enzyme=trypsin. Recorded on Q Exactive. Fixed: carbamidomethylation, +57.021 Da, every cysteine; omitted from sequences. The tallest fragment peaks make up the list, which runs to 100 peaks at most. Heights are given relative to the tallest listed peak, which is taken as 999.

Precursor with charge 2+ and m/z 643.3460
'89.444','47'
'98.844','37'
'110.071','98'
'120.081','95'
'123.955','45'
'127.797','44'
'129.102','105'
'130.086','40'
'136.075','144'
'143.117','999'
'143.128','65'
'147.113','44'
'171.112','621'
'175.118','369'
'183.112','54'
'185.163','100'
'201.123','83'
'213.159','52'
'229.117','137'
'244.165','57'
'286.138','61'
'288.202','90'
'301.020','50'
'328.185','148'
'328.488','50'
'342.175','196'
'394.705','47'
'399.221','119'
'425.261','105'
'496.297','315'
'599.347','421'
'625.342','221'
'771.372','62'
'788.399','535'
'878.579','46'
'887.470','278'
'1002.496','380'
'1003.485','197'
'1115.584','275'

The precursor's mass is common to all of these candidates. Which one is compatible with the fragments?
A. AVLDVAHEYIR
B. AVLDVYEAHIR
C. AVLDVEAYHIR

It's B: AVLDVYEAHIR. Compare the matched b and y ions: 9 for A, 12 for B and 10 for C.

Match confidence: secure
Peaks accounted for:
110.071  H immonium
136.075  Y immonium
143.117  a2+
171.112  b2+
175.118  y1+
185.163  VL-CO internal
201.123  LD-CO internal
213.159  VL internal
229.117  LD internal
288.202  y2+
328.185  VLD internal
394.705  y6++
399.221  b4+
425.261  y3+
496.297  y4+
625.342  y5+
771.372  y6-NH3+
788.399  y6+
887.470  y7+
1002.496  y8+
1115.584  y9+